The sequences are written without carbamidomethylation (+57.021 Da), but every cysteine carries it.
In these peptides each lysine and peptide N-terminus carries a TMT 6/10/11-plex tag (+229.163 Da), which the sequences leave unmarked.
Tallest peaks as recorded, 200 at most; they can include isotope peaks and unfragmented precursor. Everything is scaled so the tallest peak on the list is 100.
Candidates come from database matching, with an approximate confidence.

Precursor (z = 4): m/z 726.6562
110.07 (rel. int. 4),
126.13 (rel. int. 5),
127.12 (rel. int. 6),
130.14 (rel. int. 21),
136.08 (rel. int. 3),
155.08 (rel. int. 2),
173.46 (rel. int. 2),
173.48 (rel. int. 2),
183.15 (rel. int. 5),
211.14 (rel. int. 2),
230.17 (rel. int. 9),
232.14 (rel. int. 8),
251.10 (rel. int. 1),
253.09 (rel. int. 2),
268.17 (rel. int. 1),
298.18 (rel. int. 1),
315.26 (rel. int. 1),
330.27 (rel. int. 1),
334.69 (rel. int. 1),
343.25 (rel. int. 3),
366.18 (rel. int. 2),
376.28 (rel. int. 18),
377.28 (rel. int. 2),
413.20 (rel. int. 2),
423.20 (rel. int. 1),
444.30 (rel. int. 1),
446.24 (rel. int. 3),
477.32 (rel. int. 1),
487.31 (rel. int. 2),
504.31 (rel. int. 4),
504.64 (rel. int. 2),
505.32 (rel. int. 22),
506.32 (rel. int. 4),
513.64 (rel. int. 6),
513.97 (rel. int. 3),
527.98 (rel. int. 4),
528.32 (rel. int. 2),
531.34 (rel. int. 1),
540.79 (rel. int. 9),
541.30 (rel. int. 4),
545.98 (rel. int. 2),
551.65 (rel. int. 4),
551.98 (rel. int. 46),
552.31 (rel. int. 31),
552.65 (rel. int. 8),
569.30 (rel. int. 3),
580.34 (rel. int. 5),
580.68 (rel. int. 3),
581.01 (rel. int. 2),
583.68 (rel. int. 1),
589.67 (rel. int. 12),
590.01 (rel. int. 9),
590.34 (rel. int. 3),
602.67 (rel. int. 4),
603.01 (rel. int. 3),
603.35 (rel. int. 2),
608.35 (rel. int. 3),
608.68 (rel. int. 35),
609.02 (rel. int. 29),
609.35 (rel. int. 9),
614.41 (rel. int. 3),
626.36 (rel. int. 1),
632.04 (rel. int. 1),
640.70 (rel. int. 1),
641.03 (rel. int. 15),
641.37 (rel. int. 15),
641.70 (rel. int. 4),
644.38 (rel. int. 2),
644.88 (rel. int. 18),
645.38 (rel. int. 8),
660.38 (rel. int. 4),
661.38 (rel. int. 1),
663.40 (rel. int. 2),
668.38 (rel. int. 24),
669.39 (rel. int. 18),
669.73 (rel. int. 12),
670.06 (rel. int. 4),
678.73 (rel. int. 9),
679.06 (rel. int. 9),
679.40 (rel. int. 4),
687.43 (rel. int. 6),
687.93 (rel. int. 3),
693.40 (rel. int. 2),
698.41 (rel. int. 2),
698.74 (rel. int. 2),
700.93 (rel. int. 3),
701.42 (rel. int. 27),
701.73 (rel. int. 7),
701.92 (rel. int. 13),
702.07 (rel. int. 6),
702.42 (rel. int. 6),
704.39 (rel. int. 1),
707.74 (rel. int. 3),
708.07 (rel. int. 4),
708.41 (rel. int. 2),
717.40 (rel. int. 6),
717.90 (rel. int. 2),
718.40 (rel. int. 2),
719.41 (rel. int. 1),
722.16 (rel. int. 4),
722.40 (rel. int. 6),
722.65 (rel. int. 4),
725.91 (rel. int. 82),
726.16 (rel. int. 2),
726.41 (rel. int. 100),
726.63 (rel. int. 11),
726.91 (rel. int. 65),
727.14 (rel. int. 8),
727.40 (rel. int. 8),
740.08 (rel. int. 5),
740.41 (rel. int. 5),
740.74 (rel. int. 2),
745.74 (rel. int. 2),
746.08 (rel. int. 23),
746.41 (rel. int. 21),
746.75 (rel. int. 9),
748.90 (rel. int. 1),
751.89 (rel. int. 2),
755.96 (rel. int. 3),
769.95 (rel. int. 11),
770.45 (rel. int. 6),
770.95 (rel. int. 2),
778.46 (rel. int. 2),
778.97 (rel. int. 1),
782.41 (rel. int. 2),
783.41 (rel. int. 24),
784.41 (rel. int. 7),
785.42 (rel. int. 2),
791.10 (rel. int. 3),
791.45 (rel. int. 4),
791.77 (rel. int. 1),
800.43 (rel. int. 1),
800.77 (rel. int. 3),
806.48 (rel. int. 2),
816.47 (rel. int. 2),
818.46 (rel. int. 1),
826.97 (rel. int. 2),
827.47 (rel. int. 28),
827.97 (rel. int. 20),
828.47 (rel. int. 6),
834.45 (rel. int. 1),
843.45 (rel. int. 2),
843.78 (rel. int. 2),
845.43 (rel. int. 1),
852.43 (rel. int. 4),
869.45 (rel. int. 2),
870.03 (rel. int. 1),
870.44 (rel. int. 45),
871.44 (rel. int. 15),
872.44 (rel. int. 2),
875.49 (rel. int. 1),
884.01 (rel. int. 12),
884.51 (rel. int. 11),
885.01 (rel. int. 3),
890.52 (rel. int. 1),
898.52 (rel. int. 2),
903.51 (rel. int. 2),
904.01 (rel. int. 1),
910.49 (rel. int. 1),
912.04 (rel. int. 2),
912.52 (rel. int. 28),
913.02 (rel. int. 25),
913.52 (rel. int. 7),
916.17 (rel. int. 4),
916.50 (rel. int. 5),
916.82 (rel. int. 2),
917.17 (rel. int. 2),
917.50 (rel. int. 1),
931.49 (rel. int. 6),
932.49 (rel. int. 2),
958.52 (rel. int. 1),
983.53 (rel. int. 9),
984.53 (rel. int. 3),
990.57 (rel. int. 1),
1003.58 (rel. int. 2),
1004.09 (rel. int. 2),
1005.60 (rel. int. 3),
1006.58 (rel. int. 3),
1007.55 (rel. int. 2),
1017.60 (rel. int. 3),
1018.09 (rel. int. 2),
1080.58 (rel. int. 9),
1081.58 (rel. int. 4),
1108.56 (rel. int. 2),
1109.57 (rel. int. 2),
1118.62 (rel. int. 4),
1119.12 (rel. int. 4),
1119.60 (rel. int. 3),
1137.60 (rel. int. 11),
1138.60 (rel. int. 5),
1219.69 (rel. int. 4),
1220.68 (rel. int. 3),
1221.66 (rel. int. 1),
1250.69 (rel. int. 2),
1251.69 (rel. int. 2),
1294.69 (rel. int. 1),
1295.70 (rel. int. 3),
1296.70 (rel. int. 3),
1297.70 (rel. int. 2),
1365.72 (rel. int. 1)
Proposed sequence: LSTEGVDKIHDLGPLSDYEK
Probability correct: 0.99
Not ruled out: none close
Elemental formula: C121[13C]12H214N27[15N]3O41
Mass error: +2.1 ppm
Explained intensity: 65%
Cleavages seen: 18 of 19
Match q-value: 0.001
Precursor neutral mass: 2902.596 Da
Stretches of unproven order: S2-T3
Peak annotations: 376.28 y(1), 505.32 y(2), 668.38 y(3), 334.69 y(3)^2+, 783.41 y(4), 870.44 y(5), 983.53 y(6), 1080.58 y(7), 540.79 y(7)^2+, 1137.60 y(8), 569.30 y(8)^2+, 1250.69 y(9), 1365.72 y(10), 751.89 y(11)^2+, 343.25 b(1), 531.34 b(3), 660.38 b(4), 717.40 b(5), 816.47 b(6), 931.49 b(7), 644.88 b(8)^2+, 701.42 b(9)^2+, 769.95 b(10)^2+, 513.64 b(10)^3+, 827.47 b(11)^2+, 551.98 b(11)^3+, 884.01 b(12)^2+, 589.67 b(12)^3+, 912.52 b(13)^2+, 608.68 b(13)^3+, 641.03 b(14)^3+, 1017.60 b(15)^2+, 678.73 b(15)^3+, 707.74 b(16)^3+, 1118.62 b(17)^2+, 746.08 b(17)^3+, 800.43 b(18)^3+, 843.45 b(19)^3+, 487.31 y(2)-H2O, 852.43 y(5)-H2O, 1119.60 y(8)-H2O, 818.46 b(11)-H2O^2+, 875.49 b(12)-NH3^2+, 903.51 b(13)-H2O^2+, 315.26 a(1), 722.16 precursor-H2O^4+, 722.40 precursor-NH3^4+, 155.08 GP internal, 183.15 PL-CO internal, 211.14 PL internal, 253.09 HD internal, 268.17 LGP internal, 298.18 PLS internal, 366.18 IHD internal, 413.20 PLSD internal, 423.20 HDLG internal, 110.07 H immonium, 136.08 Y immonium, 230.17 tag ion, 126.13 tag reporter, 127.12 tag reporter, 130.14 tag reporter, 377.28 y(1) isotope, 506.32 y(2) isotope, 513.97 b(10)^3+ isotope, 541.30 y(7)^2+ isotope, 552.31 b(11)^3+ isotope, 552.65 b(11)^3+ 2nd isotope, 590.01 b(12)^3+ isotope, 590.34 b(12)^3+ 2nd isotope, 609.02 b(13)^3+ isotope, 609.35 b(13)^3+ 2nd isotope, 641.37 b(14)^3+ isotope, 641.70 b(14)^3+ 2nd isotope, 645.38 b(8)^2+ isotope, 661.38 b(4) isotope, 669.39 y(3) isotope, 679.06 b(15)^3+ isotope, 679.40 b(15)^3+ 2nd isotope, 701.92 b(9)^2+ isotope, 708.07 b(16)^3+ isotope, 708.41 b(16)^3+ 2nd isotope, 718.40 b(5) isotope, 722.65 precursor-NH3^4+ isotope, 746.41 b(17)^3+ isotope, 746.75 b(17)^3+ 2nd isotope, 770.45 b(10)^2+ isotope, 770.95 b(10)^2+ 2nd isotope, 784.41 y(4) isotope, 785.42 y(4) 2nd isotope, 800.77 b(18)^3+ isotope, 827.97 b(11)^2+ isotope, 828.47 b(11)^2+ 2nd isotope, 843.78 b(19)^3+ isotope, 871.44 y(5) isotope, 884.51 b(12)^2+ isotope, 885.01 b(12)^2+ 2nd isotope, 904.01 b(13)-H2O^2+ isotope, 913.02 b(13)^2+ isotope, 913.52 b(13)^2+ 2nd isotope, 932.49 b(7) isotope, 984.53 y(6) isotope, 1018.09 b(15)^2+ isotope, 1081.58 y(7) isotope, 1119.12 b(17)^2+ isotope, 1138.60 y(8) isotope, 1251.69 y(9) isotope

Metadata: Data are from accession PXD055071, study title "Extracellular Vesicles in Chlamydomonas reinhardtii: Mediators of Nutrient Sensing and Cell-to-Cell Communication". Species sampled: Chlamydomonas reinhardtii. Experimental condition: material: extracellular vesicles from culture medium. Peptides were produced with trypsin as the protease. Spectra were acquired by HCD fragmentation; the instrument was Orbitrap Fusion.